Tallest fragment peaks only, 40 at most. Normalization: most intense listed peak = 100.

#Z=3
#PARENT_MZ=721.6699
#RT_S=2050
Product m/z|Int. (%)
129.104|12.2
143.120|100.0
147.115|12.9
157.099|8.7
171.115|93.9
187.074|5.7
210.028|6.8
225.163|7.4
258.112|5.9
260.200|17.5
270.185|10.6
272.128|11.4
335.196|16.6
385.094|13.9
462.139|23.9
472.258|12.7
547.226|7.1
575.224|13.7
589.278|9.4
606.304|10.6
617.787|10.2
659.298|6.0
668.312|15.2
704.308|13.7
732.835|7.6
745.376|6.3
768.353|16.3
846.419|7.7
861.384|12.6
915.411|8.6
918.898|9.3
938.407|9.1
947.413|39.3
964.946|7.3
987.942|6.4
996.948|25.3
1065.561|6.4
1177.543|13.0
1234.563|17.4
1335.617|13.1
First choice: AVVGDGEAETGPSM[+15.9949]TSWHSTK
Match probability: 0.95
Mods: oxidation on M14 | Theoretical neutral mass: 2161.9586 Da | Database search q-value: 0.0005 | Termini: one end was not made by the enzyme
Ions assigned: 129.104 [y1-H2O] | 143.120 [a2] | 147.115 [y1] | 157.099 [internal VG] | 171.115 [b2] | 187.074 [internal GE] | 258.112 [internal GEA] | 270.185 [b3] | 272.128 [internal VGD] | 335.196 [y3] | 472.258 [y4] | 589.278 [y10++] | 617.787 [y11++] | 668.312 [y12++] | 732.835 [y13++] | 745.376 [y6] | 768.353 [y14++] | 846.419 [y7] | 861.384 [y16++] | 915.411 [y18-CH4SO++] | 918.898 [y17++] | 938.407 [y18-H2O++] | 947.413 [y18++] | 964.946 [y19-CH4SO++] | 987.942 [y19-H2O++] | 996.948 [y19++] | 1177.543 [y10] | 1234.563 [y11] | 1335.617 [y12]

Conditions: Experimental condition: material: bacterial cells; medium: meat simulation medium; time: exponential growth phase. Proteins were digested with trypsin. How were the spectra acquired? On Q Exactive HF-X, using HCD.